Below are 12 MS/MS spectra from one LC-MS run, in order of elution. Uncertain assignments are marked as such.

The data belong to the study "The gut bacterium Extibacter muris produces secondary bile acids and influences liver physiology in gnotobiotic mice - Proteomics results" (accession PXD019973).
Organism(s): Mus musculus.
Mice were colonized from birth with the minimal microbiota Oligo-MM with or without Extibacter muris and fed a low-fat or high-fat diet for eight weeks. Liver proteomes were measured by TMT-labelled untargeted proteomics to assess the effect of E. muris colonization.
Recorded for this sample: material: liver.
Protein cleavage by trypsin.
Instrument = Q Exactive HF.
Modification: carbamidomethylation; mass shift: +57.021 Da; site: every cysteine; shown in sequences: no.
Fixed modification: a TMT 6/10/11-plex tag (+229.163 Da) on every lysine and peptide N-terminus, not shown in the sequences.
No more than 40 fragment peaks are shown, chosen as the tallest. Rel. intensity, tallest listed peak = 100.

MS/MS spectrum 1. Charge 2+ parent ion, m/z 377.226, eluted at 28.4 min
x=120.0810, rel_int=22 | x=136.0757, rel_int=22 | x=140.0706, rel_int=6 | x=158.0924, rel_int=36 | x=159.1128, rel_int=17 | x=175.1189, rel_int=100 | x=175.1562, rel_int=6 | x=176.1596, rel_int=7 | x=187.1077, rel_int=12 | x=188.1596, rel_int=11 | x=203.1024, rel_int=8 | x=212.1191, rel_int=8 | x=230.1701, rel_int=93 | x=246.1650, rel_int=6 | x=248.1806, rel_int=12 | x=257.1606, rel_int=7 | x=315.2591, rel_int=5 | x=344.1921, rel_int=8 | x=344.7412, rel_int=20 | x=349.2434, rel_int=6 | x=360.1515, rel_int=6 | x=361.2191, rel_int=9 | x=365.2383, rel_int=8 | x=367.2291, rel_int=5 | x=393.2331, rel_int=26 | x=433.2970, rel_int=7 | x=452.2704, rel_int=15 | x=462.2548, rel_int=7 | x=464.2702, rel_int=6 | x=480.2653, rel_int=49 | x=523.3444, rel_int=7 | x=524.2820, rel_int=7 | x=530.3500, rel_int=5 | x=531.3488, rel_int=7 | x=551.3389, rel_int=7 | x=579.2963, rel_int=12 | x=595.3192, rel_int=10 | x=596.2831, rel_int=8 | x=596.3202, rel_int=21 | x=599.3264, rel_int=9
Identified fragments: no assignments
Peptide call: no peptide assigned
Measured neutral mass: 752.437 Da

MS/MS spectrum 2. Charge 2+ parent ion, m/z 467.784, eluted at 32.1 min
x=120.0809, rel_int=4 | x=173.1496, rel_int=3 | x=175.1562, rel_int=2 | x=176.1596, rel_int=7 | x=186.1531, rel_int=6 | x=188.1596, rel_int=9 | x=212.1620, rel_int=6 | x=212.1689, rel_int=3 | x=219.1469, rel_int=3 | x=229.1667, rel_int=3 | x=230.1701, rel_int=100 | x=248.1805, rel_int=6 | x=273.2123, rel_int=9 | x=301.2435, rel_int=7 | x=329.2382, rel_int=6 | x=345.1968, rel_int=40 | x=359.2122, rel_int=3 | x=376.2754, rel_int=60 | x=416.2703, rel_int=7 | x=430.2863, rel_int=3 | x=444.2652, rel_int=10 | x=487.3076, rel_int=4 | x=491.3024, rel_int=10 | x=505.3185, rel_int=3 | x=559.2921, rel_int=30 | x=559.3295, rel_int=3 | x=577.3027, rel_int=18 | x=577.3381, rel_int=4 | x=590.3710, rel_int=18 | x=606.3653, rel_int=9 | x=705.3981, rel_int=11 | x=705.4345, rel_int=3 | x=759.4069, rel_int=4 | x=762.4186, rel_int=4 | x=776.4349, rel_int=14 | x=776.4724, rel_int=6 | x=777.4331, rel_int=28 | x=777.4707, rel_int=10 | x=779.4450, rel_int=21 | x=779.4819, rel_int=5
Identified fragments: no assignments
Peptide call: no confident match
Measured neutral mass: 933.553 Da

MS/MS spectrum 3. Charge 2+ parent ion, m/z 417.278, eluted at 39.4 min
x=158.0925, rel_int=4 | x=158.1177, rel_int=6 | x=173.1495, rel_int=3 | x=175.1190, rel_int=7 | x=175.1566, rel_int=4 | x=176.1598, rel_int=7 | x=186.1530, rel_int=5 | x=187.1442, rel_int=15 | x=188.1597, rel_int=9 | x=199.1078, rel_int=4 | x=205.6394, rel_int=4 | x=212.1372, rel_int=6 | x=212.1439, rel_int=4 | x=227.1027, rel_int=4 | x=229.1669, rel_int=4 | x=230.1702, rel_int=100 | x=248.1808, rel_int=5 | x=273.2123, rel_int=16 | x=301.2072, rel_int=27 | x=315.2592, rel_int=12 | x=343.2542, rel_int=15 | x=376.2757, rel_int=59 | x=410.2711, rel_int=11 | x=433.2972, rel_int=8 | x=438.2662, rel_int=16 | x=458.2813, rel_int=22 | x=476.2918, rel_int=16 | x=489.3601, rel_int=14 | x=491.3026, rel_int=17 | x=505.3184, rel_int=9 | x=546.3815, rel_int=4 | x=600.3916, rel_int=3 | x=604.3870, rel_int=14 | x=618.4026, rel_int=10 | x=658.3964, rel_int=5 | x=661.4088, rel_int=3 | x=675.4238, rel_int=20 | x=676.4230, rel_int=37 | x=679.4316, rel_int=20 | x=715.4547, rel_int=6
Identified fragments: no assignments
Peptide call: unknown
Measured neutral mass: 832.541 Da

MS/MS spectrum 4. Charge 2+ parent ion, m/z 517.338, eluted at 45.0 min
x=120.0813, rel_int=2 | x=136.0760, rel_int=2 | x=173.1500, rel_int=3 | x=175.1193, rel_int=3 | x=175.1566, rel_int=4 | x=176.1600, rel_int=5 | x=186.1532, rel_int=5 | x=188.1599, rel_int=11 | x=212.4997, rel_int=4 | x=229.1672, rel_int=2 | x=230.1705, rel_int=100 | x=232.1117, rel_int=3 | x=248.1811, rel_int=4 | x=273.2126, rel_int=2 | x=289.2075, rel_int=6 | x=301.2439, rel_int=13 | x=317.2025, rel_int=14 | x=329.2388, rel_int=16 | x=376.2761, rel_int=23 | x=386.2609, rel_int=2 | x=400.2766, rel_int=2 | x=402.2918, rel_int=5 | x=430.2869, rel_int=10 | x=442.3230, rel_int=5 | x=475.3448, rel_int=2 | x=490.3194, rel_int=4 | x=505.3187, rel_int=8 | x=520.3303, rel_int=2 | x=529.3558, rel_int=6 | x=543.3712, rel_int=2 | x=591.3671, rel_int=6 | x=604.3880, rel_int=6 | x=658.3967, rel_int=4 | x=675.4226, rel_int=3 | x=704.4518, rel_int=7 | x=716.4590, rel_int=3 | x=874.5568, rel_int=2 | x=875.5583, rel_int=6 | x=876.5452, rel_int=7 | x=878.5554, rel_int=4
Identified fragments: no assignments
Peptide call: unknown
Measured neutral mass: 1032.661 Da

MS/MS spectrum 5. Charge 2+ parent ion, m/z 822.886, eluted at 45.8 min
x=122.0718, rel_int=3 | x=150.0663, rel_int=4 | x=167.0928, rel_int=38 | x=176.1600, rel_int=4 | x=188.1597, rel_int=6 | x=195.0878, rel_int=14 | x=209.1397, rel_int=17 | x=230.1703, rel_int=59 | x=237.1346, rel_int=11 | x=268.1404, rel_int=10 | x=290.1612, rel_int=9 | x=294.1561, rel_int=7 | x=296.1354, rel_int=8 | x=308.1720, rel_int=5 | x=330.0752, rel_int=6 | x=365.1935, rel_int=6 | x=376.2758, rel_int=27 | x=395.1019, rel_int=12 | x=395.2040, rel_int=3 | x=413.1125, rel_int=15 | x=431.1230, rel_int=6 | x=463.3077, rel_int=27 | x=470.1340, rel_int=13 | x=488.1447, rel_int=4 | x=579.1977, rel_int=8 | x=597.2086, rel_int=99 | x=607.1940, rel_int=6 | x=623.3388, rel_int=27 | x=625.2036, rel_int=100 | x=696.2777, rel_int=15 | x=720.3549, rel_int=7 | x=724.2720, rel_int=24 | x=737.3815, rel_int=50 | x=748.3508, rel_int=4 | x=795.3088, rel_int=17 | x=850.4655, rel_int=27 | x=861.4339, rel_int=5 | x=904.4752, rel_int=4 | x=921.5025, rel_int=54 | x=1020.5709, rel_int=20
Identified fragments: no assignments
Peptide call: not identified
Measured neutral mass: 1643.757 Da

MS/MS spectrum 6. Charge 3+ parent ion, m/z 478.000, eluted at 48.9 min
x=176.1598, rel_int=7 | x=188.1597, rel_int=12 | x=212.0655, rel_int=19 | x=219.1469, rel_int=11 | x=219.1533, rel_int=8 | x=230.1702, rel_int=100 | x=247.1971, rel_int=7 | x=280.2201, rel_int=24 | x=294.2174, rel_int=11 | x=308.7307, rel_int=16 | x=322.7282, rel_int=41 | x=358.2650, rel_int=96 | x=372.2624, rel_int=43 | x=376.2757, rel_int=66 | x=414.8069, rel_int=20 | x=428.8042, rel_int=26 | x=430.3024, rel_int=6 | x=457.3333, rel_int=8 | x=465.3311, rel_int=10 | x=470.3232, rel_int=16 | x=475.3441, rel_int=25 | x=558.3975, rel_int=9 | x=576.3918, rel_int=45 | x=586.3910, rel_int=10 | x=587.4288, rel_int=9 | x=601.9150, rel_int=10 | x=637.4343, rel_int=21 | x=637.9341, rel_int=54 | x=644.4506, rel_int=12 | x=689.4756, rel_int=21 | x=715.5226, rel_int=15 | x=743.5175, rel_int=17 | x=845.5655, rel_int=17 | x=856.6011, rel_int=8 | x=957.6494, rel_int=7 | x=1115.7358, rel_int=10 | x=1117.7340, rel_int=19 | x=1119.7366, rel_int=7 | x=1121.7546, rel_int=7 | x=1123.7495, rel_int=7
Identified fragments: 230.17 intact tag | 358.27 y1-H2O | 376.28 y1 | 576.39 y3 | 372.26 b3^2+ | 322.73 b2^2+ | 428.80 b4^2+ | 475.34 y2 | 689.48 y4 | 845.57 y6 | 743.52 b3 | 470.32 b5-H2O^2+ | 715.52 a3 | 644.45 b2 | 294.22 b1^2+ | 587.43 b1 | 856.60 b4 | 457.33 y2-H2O | 957.65 b5
Peptide call: KGVITVK, high
Explained intensity: 66%
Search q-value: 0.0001
Measured neutral mass: 1430.978 Da

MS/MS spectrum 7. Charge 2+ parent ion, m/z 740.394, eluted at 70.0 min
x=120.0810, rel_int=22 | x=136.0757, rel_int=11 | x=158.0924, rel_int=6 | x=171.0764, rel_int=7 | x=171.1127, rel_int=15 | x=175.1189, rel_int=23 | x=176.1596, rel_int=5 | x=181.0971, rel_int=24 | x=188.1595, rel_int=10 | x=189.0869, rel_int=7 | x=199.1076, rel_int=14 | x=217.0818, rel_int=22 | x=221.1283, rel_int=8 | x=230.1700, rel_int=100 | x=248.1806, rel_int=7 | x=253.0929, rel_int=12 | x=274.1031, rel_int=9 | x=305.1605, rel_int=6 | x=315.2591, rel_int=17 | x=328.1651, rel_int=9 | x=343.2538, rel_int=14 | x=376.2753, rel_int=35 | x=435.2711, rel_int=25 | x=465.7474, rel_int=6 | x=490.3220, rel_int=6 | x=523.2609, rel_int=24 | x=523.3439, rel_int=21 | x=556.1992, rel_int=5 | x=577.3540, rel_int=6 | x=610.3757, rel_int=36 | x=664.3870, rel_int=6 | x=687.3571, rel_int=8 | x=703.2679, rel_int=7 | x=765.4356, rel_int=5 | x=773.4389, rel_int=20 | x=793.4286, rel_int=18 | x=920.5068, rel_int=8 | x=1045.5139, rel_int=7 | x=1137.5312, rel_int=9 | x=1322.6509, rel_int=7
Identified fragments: 230.17 intact tag | 435.27 y3 | 523.26 b7^2+ | 175.12 y1 | 120.08 imm F | 793.43 b5 | 315.26 a1 | 343.25 b1 | 1137.53 y9 | 687.36 y5 | 1045.51 b7 | 577.35 b3 | 465.75 b6^2+ | 158.09 y1-NH3 | 664.39 b4 | 490.32 b2 | 305.16 y2-NH3 | 765.44 a5
Peptide call: IFSSEHDIFR, high
Explained intensity: 51%
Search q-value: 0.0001
Measured neutral mass: 1478.773 Da

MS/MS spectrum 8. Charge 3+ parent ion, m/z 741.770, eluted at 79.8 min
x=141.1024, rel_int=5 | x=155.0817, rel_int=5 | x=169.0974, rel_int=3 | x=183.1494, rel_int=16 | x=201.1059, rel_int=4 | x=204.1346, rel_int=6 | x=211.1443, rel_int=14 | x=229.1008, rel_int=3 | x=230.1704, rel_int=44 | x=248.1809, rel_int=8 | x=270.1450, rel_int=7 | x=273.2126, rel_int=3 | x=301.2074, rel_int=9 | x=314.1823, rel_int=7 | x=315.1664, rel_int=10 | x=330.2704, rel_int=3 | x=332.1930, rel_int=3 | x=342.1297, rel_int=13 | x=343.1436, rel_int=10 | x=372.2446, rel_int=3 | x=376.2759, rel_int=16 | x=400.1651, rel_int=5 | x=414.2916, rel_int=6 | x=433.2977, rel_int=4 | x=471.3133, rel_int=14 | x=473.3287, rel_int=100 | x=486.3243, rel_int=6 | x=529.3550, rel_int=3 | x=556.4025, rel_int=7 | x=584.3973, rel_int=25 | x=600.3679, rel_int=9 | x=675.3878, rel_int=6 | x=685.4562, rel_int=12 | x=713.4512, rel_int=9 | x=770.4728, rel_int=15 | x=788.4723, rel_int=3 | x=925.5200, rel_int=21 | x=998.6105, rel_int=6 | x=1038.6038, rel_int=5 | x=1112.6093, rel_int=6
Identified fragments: no assignments
Peptide call: no confident match
Measured neutral mass: 2222.288 Da

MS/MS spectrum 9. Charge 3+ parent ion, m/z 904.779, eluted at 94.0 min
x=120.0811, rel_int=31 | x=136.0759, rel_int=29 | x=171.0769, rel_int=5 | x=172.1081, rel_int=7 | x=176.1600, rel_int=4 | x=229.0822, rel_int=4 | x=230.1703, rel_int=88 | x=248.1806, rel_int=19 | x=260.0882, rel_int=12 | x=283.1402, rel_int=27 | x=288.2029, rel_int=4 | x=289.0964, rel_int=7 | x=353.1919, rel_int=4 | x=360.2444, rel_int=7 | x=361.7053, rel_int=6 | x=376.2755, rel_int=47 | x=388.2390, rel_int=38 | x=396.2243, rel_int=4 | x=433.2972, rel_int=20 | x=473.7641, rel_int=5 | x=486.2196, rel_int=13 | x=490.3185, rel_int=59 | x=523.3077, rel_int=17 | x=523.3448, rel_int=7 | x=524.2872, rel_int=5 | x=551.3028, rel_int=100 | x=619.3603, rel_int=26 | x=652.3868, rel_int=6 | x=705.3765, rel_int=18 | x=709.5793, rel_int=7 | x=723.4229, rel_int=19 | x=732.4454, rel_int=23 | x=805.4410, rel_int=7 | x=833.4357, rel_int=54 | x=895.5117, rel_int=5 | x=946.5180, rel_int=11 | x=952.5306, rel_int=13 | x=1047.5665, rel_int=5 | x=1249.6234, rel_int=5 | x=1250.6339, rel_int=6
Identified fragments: no assignments
Peptide call: unknown
Measured neutral mass: 2711.315 Da

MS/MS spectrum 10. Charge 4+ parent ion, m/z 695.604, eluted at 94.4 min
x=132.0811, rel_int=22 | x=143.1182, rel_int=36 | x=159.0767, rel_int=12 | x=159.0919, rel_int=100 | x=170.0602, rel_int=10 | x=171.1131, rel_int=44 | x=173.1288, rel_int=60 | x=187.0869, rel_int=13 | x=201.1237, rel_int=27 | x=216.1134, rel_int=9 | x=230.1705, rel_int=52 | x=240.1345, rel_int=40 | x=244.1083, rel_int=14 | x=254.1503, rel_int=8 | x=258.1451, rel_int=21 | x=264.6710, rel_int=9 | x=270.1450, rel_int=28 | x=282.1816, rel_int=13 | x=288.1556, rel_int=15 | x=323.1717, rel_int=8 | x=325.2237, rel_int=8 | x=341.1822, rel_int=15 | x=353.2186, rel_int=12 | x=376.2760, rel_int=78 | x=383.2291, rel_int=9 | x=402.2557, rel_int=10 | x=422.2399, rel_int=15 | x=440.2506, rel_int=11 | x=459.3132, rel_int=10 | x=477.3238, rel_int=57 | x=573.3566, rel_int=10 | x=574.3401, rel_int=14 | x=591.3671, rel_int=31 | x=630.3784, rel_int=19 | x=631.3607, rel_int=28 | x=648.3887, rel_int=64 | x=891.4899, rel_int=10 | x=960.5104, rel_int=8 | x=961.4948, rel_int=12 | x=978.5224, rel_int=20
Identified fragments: no assignments
Peptide call: no confident match
Measured neutral mass: 2778.387 Da

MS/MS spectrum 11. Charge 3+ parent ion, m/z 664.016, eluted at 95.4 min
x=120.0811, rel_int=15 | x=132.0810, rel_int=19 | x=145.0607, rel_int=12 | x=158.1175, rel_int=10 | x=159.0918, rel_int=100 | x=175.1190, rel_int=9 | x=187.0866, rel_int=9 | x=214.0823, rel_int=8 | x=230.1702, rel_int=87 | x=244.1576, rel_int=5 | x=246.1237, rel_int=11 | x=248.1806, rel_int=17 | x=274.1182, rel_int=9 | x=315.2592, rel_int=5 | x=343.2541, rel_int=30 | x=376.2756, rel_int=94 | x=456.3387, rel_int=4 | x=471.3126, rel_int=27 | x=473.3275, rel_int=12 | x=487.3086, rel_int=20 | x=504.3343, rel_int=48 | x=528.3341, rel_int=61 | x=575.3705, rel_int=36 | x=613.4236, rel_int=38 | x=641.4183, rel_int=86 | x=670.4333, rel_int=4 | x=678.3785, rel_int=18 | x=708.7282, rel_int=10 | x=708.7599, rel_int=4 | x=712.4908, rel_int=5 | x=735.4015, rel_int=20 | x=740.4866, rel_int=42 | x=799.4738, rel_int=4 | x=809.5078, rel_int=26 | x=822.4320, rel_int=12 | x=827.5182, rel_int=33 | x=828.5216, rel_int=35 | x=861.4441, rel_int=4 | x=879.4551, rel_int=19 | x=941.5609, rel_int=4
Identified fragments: no assignments
Peptide call: not identified
Measured neutral mass: 1989.026 Da

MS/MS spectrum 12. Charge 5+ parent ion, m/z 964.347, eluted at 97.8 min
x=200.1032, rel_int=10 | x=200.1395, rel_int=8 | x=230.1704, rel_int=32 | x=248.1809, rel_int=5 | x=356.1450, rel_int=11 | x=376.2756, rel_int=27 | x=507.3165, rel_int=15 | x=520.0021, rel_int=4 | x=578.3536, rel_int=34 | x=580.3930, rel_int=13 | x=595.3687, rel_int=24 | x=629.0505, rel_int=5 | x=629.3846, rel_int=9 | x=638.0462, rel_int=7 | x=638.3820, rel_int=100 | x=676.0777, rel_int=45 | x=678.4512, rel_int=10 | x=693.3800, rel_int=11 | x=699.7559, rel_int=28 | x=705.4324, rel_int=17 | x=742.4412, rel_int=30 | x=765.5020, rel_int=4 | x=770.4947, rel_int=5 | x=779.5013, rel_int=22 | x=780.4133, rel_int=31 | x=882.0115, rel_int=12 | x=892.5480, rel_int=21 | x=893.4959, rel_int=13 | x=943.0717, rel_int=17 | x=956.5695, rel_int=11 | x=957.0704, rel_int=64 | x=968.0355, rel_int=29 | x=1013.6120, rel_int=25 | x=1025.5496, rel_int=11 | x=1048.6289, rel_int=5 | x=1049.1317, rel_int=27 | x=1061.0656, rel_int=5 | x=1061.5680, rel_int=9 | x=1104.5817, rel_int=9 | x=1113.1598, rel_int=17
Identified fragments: no assignments
Peptide call: not identified
Measured neutral mass: 4816.699 Da